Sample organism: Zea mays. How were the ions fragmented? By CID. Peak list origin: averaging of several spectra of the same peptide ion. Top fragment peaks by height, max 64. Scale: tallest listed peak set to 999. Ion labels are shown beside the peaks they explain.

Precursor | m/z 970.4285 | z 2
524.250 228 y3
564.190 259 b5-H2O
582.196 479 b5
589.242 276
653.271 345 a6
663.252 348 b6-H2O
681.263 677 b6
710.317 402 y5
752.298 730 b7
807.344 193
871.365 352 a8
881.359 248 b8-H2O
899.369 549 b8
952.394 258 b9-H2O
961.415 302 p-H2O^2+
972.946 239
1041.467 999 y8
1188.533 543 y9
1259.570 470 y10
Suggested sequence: YN(+0.98)STDVAFAPYGEYWR (confidence 0.90)
Modifications: deamidation on N2; Intensity explained: 91%